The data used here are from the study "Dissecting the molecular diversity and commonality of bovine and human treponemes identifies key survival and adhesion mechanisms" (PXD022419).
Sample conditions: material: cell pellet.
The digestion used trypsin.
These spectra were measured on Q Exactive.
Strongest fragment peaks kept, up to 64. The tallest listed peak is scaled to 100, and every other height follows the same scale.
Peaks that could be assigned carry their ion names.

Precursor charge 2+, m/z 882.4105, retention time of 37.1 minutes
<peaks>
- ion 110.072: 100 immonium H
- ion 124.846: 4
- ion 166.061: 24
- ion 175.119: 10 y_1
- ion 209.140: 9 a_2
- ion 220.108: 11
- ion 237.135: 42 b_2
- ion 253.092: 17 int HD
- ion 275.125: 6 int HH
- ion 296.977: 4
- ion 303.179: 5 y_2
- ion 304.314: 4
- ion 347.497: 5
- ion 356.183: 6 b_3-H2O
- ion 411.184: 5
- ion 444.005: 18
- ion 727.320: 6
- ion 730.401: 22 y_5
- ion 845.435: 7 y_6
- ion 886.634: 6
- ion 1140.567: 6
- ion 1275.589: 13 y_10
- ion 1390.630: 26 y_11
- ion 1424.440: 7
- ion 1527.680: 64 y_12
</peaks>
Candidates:
- VHHDSDLDDQWIQR (secure, 99%)
Elemental formula: C75H110N24O26
Monoisotopic mass: 1762.8023 Da
Backbone bonds with an ion: 7 of 13
Protein match: thymidine phosphorylase (FUT82_12420, A0AAE6IV10)
Precursor neutral mass: 1762.806 Da
Order not fixed by the main ion series: V1-H2, S5-D8, Q10-I12